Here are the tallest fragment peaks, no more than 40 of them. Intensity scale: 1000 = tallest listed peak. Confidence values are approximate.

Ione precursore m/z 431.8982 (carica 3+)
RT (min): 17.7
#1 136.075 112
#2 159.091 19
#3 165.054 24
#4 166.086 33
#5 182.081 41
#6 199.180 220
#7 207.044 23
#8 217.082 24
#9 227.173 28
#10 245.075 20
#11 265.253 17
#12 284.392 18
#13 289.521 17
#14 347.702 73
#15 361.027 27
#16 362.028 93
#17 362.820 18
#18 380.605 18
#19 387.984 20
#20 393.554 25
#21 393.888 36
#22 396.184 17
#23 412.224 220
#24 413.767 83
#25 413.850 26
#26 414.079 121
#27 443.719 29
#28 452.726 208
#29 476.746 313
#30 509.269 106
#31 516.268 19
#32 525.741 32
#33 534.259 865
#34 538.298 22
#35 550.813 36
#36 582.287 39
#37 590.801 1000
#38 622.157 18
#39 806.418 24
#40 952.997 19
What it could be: {"LLDEERSRLY": 0.99}
Modifications: none; Calculated mass: 1292.6725 Da; Bonds covered: 7 of 9; Protein's organism: Mus musculus; Neutral mass: 1292.673 Da; Order taken from the database: S7-L9
Ion assignments: 136.075 immonium Y, 182.081 y1+, 199.180 a2+, 217.082 DE-CO internal, 227.173 b2+, 245.075 DE internal, 347.702 y5++, 412.224 y6++, 476.746 y7++, 525.741 y8-NH3++, 534.259 y8++, 538.298 y4+, 590.801 y9++, 806.418 y6-NH3+

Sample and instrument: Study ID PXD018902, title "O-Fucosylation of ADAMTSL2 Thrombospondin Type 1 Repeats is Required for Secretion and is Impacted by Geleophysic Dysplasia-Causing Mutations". The sample material stems from Mus musculus. Sample details: strain: HEK293T (expression host); material: purified recombinant ADAMTSL2-Myc-6xHis protein. Digest: chymotrypsin. Fragment spectra were generated by HCD and measured on Q Exactive.